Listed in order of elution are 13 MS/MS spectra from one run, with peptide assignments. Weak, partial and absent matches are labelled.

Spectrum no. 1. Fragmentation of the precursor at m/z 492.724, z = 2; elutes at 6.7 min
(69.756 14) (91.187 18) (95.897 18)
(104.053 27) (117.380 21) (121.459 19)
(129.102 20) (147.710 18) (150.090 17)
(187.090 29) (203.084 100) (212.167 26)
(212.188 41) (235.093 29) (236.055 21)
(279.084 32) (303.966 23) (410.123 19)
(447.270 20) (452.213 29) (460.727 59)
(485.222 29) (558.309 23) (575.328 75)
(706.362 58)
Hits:
* M[Oxidation]MMQSGRK: 55%
* MM[Oxidation]MQSGRK: 30%
Fragment annotation (top candidate): 575.328 -> y5 | 460.727 -> p-CH4SO^2 | 706.362 -> y6 | 279.084 -> b2 | 104.053 -> Imm-M | 558.309 -> y5-NH3 | 129.102 -> y1-H2O | 447.270 -> y4 | 410.123 -> b3

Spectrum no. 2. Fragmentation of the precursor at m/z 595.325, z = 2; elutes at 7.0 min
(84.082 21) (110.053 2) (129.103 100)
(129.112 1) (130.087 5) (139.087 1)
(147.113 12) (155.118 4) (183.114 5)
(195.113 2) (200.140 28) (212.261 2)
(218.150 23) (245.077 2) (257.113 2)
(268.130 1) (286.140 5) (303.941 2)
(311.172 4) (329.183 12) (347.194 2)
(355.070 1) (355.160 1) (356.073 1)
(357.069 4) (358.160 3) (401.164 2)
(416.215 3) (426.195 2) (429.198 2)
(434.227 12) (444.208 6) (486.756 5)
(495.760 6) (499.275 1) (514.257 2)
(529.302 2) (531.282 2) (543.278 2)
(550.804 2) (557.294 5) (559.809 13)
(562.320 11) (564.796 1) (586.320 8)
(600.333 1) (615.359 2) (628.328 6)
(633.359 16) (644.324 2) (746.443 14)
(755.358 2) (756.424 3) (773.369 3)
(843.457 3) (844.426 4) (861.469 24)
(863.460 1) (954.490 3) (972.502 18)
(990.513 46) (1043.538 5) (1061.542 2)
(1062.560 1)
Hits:
* AKEDLAKSEAK: 99%
Calculated monoisotopic mass: 1188.6350 Da
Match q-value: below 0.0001
Fragment annotation: 129.103 -> y1-H2O | 990.513 -> y9 | 200.140 -> b2 | 861.469 -> y8 | 218.150 -> y2 | 84.082 -> Imm-K-NH3 | 972.502 -> b9 | 633.359 -> y6 | 746.443 -> y7 | 559.809 -> y10^2 | 329.183 -> b3 | 147.113 -> y1 | 434.227 -> y4 | 562.320 -> y5 | 586.320 -> p-H2O^2 | 444.208 -> b4 | 628.328 -> b6 | 495.760 -> y9^2 | 557.294 -> b5 | 486.756 -> b9^2 | 1043.538 -> b10 | 130.087 -> y1-NH3 | 183.114 -> b2-NH3 | 311.172 -> b3-H2O | 954.490 -> b9-H2O | 416.215 -> y4-H2O | 843.457 -> b8 | 756.424 -> b7 | 358.160 -> int EDL | 550.804 -> y10-H2O^2 | 429.198 -> int EDLA | 529.302 -> a5 | 245.077 -> int ED | 347.194 -> y3 | 426.195 -> b4-H2O | 600.333 -> a6

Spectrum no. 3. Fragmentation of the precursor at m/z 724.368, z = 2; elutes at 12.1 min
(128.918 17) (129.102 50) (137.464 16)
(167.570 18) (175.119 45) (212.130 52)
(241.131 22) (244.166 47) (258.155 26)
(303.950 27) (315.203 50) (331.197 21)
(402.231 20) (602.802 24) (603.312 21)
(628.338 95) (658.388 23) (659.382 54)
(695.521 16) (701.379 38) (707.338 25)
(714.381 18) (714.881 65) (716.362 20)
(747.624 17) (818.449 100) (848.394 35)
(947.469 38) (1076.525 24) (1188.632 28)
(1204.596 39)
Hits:
* KDKEVTDDVSSPK: 99%
Calculated monoisotopic mass: 1446.7202 Da
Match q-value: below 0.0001
Fragment annotation: 129.102 -> y1-H2O | 244.166 -> y2 | 1204.596 -> y11 | 701.379 -> b6 | 947.469 -> y9 | 848.394 -> y8 | 602.802 -> y11^2 | 1076.525 -> y10 | 331.197 -> y3

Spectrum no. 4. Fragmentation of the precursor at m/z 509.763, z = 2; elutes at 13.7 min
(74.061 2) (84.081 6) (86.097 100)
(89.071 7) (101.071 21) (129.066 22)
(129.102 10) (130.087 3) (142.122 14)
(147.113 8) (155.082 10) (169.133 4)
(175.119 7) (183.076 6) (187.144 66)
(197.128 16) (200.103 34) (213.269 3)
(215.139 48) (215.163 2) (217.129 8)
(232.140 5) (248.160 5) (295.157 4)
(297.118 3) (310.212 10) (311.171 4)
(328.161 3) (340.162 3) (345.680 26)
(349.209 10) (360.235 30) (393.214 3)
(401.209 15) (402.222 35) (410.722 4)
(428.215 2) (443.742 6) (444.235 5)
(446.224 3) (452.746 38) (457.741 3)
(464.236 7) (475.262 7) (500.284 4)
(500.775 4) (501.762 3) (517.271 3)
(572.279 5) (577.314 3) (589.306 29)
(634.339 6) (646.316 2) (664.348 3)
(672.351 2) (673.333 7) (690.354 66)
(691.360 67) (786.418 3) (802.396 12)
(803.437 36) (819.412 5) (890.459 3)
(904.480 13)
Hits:
* GAAQGGLDTTK: 99%
Calculated monoisotopic mass: 1017.5091 Da
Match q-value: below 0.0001
Fragment annotation: 86.097 -> Imm-L/I | 691.360 -> y7 | 200.103 -> b3 | 129.066 -> b2 | 101.071 -> a2 | 401.209 -> y8-H2O^2 | 802.396 -> y8-NH3 | 349.209 -> y3 | 129.102 -> y1-H2O | 147.113 -> y1 | 464.236 -> y4 | 634.339 -> y6 | 84.081 -> Imm-K-NH3 | 248.160 -> y2 | 819.412 -> y8 | 577.314 -> y5 | 130.087 -> y1-NH3 | 328.161 -> b4 | 446.224 -> y4-H2O | 890.459 -> y9 | 74.061 -> Imm-T

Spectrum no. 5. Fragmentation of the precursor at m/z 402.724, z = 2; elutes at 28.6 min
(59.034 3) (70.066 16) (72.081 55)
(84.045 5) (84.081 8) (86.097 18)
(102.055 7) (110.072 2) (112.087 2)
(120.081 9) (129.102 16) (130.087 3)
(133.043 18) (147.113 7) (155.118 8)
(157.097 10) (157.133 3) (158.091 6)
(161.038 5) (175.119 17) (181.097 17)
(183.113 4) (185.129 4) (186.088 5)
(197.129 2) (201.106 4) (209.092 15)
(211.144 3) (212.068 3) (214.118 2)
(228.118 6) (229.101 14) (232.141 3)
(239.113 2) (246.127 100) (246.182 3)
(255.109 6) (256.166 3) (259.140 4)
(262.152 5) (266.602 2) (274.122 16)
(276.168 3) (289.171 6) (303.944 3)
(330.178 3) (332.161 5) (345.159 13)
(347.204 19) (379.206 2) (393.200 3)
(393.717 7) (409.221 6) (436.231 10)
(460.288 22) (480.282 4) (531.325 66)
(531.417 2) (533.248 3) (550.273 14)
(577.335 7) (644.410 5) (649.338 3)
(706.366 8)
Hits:
* C[Carbamidomethyl]LALATR: 99%
Calculated monoisotopic mass: 803.4324 Da
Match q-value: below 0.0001
Fragment annotation: 246.127 -> a2 | 531.325 -> y5 | 460.288 -> y4 | 347.204 -> y3 | 133.043 -> a1 | 86.097 -> Imm-L/I | 175.119 -> y1 | 274.122 -> b2 | 345.159 -> b3 | 393.717 -> p-H2O^2 | 158.091 -> y1-NH3 | 644.410 -> y6 | 259.140 -> y2-NH3 | 185.129 -> int LA | 276.168 -> y2 | 157.133 -> int LA-CO | 256.166 -> int ALA | 330.178 -> y3-NH3 | 112.087 -> Imm-R-NH3

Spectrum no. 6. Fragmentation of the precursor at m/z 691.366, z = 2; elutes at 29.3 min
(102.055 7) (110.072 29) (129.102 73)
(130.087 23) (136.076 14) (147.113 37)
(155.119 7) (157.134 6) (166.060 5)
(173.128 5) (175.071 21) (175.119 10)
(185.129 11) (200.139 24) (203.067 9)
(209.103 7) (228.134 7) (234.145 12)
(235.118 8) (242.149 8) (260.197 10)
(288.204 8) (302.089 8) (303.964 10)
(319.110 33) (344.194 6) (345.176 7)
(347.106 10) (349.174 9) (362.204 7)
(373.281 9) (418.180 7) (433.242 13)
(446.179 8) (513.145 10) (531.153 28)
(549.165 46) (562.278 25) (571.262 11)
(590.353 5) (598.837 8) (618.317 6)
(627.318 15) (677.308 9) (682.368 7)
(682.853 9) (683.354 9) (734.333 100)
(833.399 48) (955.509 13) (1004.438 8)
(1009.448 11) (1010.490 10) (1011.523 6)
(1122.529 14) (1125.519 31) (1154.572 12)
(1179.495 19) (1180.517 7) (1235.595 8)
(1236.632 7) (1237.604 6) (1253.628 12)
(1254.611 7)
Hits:
* KKDESYEELLK: 99%
Calculated monoisotopic mass: 1380.7137 Da
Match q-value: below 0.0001
Fragment annotation: 734.333 -> b6-NH3 | 129.102 -> y1-H2O | 147.113 -> y1 | 130.087 -> y1-NH3 | 627.318 -> y10^2 | 1122.529 -> b9 | 136.076 -> Imm-Y | 1253.628 -> y10 | 1009.448 -> b8 | 260.197 -> y2 | 683.354 -> p-NH3^2 isotope | 373.281 -> y3 | 682.853 -> p-NH3^2 | 102.055 -> Imm-E | 618.317 -> b10^2

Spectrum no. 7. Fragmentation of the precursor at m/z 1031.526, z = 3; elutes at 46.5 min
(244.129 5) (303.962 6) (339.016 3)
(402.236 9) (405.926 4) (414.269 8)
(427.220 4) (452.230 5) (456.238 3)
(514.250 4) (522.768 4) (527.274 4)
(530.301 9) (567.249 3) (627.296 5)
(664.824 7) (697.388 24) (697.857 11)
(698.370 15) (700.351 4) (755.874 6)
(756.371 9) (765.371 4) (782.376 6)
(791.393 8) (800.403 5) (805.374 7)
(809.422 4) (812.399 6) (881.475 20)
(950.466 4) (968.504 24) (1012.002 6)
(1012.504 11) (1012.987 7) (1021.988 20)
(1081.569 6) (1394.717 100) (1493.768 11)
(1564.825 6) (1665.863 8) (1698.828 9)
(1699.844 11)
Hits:
* TAAPKETPATSSEGVTAVPSEISPSPPTPASK: 90%
Calculated monoisotopic mass: 3091.5561 Da
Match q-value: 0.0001
Fragment annotation: 1394.717 -> y14 | 968.504 -> b10 | 697.388 -> y7 | 881.475 -> y9 | 697.857 -> y14^2 | 1699.844 -> b18 isotope | 1493.768 -> y15 | 756.371 -> b16-NH3^2 | 402.236 -> y4 | 1698.828 -> b18 | 791.393 -> b17-H2O^2 | 1665.863 -> y17 | 664.824 -> b14^2 | 1564.825 -> y16 | 1081.569 -> y11 | 755.874 -> b16-H2O^2 | 244.129 -> b3 | 800.403 -> b17^2 | 627.296 -> b13-H2O^2 | 427.220 -> int PSEI | 514.250 -> int PSEIS

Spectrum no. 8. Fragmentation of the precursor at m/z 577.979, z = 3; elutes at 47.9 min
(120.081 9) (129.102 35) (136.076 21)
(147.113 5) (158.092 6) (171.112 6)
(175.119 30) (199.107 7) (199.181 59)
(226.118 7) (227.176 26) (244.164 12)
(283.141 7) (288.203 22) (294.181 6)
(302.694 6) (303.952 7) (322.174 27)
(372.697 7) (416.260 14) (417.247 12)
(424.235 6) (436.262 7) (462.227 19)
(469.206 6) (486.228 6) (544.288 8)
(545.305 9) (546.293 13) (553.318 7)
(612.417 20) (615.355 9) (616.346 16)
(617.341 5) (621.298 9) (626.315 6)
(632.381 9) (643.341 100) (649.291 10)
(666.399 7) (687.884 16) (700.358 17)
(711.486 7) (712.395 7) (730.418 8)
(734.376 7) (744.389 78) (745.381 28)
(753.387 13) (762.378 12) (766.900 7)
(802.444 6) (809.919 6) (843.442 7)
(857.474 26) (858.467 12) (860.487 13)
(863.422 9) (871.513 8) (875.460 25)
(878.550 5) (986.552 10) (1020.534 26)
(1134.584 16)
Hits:
* ILAGDKNYITPEELR: 99%
Calculated monoisotopic mass: 1730.9203 Da
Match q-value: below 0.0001
Fragment annotation: 643.341 -> y5 | 744.389 -> y6 | 199.181 -> a2 | 175.119 -> y1 | 322.174 -> y5^2 | 227.176 -> b2 | 857.474 -> y7 | 1020.534 -> y8 | 875.460 -> b8 | 288.203 -> y2 | 136.076 -> Imm-Y | 1134.584 -> y9 | 546.293 -> y4 | 753.387 -> y13^2 | 417.247 -> y3 | 545.305 -> b10^2 | 712.395 -> b7 | 372.697 -> y6^2 | 199.107 -> int TP | 809.919 -> y14^2 | 626.315 -> y5-NH3 | 158.092 -> y1-NH3 | 171.112 -> int TP-CO

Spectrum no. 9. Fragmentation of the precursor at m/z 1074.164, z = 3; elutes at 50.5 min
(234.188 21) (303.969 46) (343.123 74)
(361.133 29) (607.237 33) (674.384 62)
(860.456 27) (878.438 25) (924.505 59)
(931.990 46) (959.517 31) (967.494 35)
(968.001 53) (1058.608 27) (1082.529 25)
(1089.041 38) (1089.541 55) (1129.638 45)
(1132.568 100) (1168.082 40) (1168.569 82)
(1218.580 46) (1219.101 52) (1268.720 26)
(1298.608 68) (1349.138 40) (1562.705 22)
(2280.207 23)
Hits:
* DSGTYTC[Carbamidomethyl]TASNEAGSSSSSAAVAVREPPSFVK: 90%
Calculated monoisotopic mass: 3219.4626 Da
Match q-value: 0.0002
Fragment annotation: 1132.568 -> y23^2 | 343.123 -> b4-H2O | 1298.608 -> y26^2 | 674.384 -> y6 | 1089.541 -> y22^2 isotope | 968.001 -> y20^2 isotope | 931.990 -> y19^2 | 1218.580 -> y25^2 | 1129.638 -> y10 | 1349.138 -> y27^2 | 1168.082 -> y24^2 | 1089.041 -> y22^2 | 967.494 -> y20^2 | 607.237 -> b6-H2O | 959.517 -> y8 | 361.133 -> b4 | 1058.608 -> y9

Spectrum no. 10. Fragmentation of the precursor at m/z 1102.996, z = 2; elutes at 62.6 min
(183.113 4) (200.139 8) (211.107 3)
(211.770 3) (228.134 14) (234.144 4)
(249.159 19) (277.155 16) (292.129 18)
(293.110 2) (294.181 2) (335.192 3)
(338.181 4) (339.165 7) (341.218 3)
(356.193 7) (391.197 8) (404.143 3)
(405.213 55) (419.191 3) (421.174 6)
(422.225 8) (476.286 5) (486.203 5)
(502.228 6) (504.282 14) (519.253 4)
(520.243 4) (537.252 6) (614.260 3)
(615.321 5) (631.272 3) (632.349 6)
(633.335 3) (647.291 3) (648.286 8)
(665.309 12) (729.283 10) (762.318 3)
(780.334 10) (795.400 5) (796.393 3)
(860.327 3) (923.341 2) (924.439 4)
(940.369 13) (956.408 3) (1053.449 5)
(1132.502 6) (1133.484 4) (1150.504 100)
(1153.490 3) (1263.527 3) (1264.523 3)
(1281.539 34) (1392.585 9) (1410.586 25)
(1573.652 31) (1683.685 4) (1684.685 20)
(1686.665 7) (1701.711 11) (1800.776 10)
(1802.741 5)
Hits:
* LYQVQYEMPLC[Carbamidomethyl]DQDSTSK: 99%
Calculated monoisotopic mass: 2203.9766 Da
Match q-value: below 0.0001
Fragment annotation: 1150.504 -> y10 | 405.213 -> b3 | 1281.539 -> y11 | 1573.652 -> y13 | 1410.586 -> y12 | 1684.685 -> y14-NH3 | 249.159 -> a2 | 292.129 -> int YQ | 277.155 -> b2 | 228.134 -> int QV | 504.282 -> b4 | 940.369 -> y8 | 665.309 -> y6 | 1701.711 -> y14 | 780.334 -> y7 | 1800.776 -> y15 | 729.283 -> int PLC[Carbamidomethyl]DQD | 1392.585 -> y12-H2O | 391.197 -> int YQV | 200.139 -> int QV-CO | 648.286 -> y6-NH3 | 422.225 -> y4 | 356.193 -> int QVQ | 537.252 -> y5 | 421.174 -> int QYE | 1132.502 -> y10-H2O | 1053.449 -> y9 | 486.203 -> int PLC[Carbamidomethyl]D | 615.321 -> b5-NH3 | 795.400 -> b6 | 476.286 -> a4 | 234.144 -> y2 | 1133.484 -> y10-NH3 | 1683.685 -> y14-H2O | 924.439 -> b7 | 520.243 -> int VQYE | 519.253 -> int YQVQ | 1264.523 -> y11-NH3 | 1263.527 -> y11-H2O | 614.260 -> int PLC[Carbamidomethyl]DQ | 956.408 -> y16-NH3^2 | 647.291 -> y6-H2O | 762.318 -> y7-H2O | 335.192 -> y3 | 923.341 -> y8-NH3 | 293.110 -> int YE

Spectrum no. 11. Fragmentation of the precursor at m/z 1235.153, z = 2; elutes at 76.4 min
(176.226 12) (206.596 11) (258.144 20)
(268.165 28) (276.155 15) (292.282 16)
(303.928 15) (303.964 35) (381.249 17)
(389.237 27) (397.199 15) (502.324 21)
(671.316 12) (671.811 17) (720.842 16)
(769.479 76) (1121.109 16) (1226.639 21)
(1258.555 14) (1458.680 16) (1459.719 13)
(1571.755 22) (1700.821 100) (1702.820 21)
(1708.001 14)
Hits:
* NDGGVRENMATLTVLEPAVIIEK: 90%
Calculated monoisotopic mass: 2468.2945 Da
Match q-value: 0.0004
Fragment annotation: 1700.821 -> b16 | 769.479 -> y7 | 268.165 -> int PAV | 389.237 -> y3 | 1226.639 -> p-NH3^2 | 502.324 -> y4 | 258.144 -> y2-H2O | 671.811 -> b13-NH3^2 | 381.249 -> int PAVI | 720.842 -> b14-H2O^2 | 276.155 -> y2 | 671.316 -> b13-H2O^2

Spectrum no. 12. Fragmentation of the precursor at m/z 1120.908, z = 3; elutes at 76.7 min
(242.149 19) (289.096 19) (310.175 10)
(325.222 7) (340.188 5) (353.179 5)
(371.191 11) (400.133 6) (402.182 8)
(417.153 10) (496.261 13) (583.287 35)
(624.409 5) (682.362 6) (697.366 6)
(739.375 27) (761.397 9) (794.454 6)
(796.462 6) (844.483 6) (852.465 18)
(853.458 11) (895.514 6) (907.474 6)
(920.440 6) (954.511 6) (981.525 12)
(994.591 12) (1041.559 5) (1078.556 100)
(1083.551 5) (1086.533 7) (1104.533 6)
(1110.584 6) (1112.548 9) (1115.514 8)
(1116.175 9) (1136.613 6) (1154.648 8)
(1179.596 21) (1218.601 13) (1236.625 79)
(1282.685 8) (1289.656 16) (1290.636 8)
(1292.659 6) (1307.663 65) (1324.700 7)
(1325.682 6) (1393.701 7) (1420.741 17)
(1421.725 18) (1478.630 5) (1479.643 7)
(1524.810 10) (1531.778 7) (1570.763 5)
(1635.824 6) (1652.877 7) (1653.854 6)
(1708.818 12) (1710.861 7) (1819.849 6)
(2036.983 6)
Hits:
* QLEPVKVTVGDSASLQC[Carbamidomethyl]QLAGTPEIGVSWYK: 99%
Calculated monoisotopic mass: 3359.7071 Da
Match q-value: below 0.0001
Fragment annotation: 1078.556 -> y9 | 1236.625 -> y11 | 1307.663 -> y12 | 583.287 -> y4 | 739.375 -> y6 | 1179.596 -> y10 | 242.149 -> b2 | 289.096 -> int QC[Carbamidomethyl] | 852.465 -> y7 | 1420.741 -> y13 | 1289.656 -> y12-H2O | 1218.601 -> y11-H2O | 496.261 -> y3 | 994.591 -> b9 | 1708.818 -> y15 | 371.191 -> b3 | 310.175 -> y2 | 1524.810 -> b15 | 417.153 -> int QC[Carbamidomethyl]Q | 402.182 -> int LQC[Carbamidomethyl] | 1290.636 -> y12-NH3 | 1652.877 -> b16 | 1324.700 -> b13 | 1531.778 -> y14-NH3 | 325.222 -> int PVK | 1819.849 -> y16-NH3 | 697.366 -> b14-H2O^2 | 895.514 -> b8 | 2036.983 -> y18 | 682.362 -> y5 | 624.409 -> int PVKVTV | 340.188 -> int LEP | 353.179 -> b3-H2O

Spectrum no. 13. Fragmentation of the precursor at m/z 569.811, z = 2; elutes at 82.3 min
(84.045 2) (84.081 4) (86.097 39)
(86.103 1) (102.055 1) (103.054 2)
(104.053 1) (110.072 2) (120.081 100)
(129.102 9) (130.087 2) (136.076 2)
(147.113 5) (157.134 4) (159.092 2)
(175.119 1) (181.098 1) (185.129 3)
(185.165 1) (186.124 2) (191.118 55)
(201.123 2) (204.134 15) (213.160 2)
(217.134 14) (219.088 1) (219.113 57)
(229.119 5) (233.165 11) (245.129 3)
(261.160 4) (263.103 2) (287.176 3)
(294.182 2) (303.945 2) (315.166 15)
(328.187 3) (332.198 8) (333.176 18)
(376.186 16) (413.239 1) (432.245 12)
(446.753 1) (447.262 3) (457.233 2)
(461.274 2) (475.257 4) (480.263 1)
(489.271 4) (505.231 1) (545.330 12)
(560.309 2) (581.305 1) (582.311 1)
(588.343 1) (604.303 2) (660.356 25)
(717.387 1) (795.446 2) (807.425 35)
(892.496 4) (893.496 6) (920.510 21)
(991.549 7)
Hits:
* FALFDLVEGK: 99%
Calculated monoisotopic mass: 1137.6070 Da
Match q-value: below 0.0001
Fragment annotation: 120.081 -> Imm-F | 219.113 -> b2 | 191.118 -> a2 | 86.097 -> Imm-L/I | 807.425 -> y7 | 660.356 -> y6 | 920.510 -> y8 | 333.176 -> y3 | 376.186 -> int LFD | 204.134 -> y2 | 315.166 -> y3-H2O | 432.245 -> y4 | 545.330 -> y5 | 233.165 -> int LF-CO | 129.102 -> y1-H2O | 332.198 -> b3 | 991.549 -> y9 | 229.119 -> int DL | 147.113 -> y1 | 84.081 -> Imm-K-NH3 | 475.257 -> int FDLV | 157.134 -> int AL-CO | 489.271 -> int LFDL | 261.160 -> int LF | 328.187 -> int DLV | 185.129 -> int AL | 186.124 -> y2-H2O | 263.103 -> int FD | 201.123 -> int DL-CO | 130.087 -> y1-NH3 | 213.160 -> int LV | 457.233 -> int DLVE | 84.045 -> Imm-E-H2O | 102.055 -> Imm-E | 185.165 -> int LV-CO

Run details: Sample organism: Mus musculus. Digest: trypsin. Spectra from Q Exactive HF, fragmentation method HCD.